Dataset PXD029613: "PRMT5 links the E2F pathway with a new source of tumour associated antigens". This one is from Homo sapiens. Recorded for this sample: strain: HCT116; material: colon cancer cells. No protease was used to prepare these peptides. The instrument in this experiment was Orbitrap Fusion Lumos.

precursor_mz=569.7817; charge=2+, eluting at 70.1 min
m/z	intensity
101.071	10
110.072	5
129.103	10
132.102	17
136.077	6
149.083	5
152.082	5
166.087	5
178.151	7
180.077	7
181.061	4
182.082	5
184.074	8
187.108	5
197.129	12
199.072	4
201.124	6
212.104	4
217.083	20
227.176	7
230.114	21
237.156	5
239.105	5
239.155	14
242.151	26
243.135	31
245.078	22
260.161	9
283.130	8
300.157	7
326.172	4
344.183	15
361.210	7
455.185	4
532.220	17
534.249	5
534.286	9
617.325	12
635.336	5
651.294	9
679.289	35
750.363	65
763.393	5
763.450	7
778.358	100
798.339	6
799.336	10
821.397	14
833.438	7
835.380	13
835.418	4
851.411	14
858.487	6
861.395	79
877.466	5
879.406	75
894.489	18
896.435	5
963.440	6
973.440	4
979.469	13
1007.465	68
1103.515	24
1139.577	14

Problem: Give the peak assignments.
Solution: y1 +I 132.102, y2 +Q 260.161, y3 +T 361.210, y6 +RFV 763.450, y7 +M 894.489, b2 +DE 245.078, b4 +MR 532.220, b5 +F 679.289, b6 +V 778.358, b7 +T 879.406, b8 +Q 1007.465, y2-H2O 242.151, y2-NH3 243.135, y3-NH3 344.183, y7-NH3 877.466, b7-H2O 861.395, a2 217.083, a5 651.294, a6 750.363, a7 851.411, a8 979.469, VT internal 201.124, TQ-H2O internal 212.104, TQ internal 230.114, MRFV internal 534.286, imm. Q 101.071

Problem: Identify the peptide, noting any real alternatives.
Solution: DEMRFVTQI (0.99)

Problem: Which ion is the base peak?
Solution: Peak at m/z 778.358, assigned b6: the first 6 residues (DEMRFV), charge 1+.